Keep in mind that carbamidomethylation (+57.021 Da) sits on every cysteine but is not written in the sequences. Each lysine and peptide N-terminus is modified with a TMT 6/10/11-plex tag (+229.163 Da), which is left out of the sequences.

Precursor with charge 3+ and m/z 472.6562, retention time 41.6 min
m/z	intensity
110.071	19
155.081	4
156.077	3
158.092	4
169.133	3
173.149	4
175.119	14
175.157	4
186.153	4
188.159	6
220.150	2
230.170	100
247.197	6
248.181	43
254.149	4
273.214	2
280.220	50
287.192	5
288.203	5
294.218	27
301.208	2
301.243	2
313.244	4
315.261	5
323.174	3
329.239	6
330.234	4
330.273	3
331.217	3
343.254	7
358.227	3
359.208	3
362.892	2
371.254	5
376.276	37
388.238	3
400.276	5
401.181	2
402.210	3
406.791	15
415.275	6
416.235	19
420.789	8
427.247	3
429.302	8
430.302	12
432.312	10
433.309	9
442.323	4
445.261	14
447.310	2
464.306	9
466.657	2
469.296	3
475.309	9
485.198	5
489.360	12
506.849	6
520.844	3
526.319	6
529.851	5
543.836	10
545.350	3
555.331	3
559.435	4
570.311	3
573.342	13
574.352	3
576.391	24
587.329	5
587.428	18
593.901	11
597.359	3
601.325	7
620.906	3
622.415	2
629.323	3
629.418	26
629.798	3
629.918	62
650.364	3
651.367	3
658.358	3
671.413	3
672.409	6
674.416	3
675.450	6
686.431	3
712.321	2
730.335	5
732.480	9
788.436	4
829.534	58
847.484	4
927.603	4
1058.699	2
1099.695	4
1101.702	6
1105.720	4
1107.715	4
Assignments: y1 +K (376.276) | y2 +L (489.360) | y3 +S (576.391) | y5 +GV (732.480) | y6 +P (829.534) | y6²⁺ (415.275) | b1 +K (587.428) | b1²⁺ (294.218) | b3²⁺ +PG (371.254) | b4²⁺ +V (420.789) | b5 +S (927.603) | b5²⁺ (464.306) | b6²⁺ +L (520.844) | a1 (559.435) | p-H2O³⁺ (466.657) | internal PGV (254.149) | whole tag (230.170)
Candidates, best first:
- KPGVSLK, 99%
Mods: only the fixed ones
Monoisotopic mass: 1414.9480 Da
Bonds covered: 6 of 6
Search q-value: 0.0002
Protein match: Zinc finger CCCH domain-containing protein 11A (Zc3h11a, Q6NZF1)
Residues: 199-205
Stretches of unproven order: none

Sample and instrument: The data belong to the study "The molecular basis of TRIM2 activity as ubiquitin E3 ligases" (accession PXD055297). The study's record names Homo sapiens and Mus musculus. Sample details: method: TMT isobaric labelling, high pH reversed-phase fractionation, nanoLC-MS/MS DDA; fraction: fraction 7. enzyme=trypsin. Frag. method: HCD.